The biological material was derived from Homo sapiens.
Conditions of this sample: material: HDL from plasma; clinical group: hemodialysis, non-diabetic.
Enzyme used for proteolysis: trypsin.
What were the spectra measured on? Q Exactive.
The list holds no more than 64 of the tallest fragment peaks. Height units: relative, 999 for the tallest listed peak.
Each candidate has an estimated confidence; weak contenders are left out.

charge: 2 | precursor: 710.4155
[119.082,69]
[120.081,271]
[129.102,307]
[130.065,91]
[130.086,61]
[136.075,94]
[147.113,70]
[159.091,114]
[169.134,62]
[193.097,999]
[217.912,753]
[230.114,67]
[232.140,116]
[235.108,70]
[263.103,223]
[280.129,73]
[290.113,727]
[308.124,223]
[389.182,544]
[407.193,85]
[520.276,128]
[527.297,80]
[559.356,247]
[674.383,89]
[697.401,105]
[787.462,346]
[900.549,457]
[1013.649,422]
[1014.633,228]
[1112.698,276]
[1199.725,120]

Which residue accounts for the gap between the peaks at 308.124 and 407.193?
The step is 99.069; valine (V) has residue mass 99.068 and matches it.

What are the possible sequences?
[Carbamidomethyl]-YSVILLDTLLGR
Estimated confidence: 0.85

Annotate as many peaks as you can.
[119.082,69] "?"
[120.081,271] "?"
[129.102,307] "?"
[130.065,91] "?"
[130.086,61] "?"
[136.075,94] "imm. Y"
[147.113,70] "?"
[159.091,114] "?"
[169.134,62] "?"
[193.097,999] "a(1)+"
[217.912,753] "?"
[230.114,67] "?"
[232.140,116] "y(2)+"
[235.108,70] "?"
[263.103,223] "?"
[280.129,73] "a(2)+"
[290.113,727] "b(2)-H2O+"
[308.124,223] "b(2)+"
[389.182,544] "b(3)-H2O+"
[407.193,85] "b(3)+"
[520.276,128] "b(4)+"
[527.297,80] "?"
[559.356,247] "y(5)+"
[674.383,89] "y(6)+"
[697.401,105] "?"
[787.462,346] "y(7)+"
[900.549,457] "y(8)+"
[1013.649,422] "?"
[1014.633,228] "?"
[1112.698,276] "y(10)+"
[1199.725,120] "y(11)+"

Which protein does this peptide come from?
Pulmonary surfactant-associated protein B (SFTPB, P07988), residues 253 to 264.

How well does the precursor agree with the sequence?
The theoretical m/z is 710.4139, which gives an error of +2.2 ppm.

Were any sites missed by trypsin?
Missed cleavages: none.

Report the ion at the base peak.
The peak at m/z 193.097 belongs to a(1)+, i.e. the first residue (Y), charge 1+, minus CO.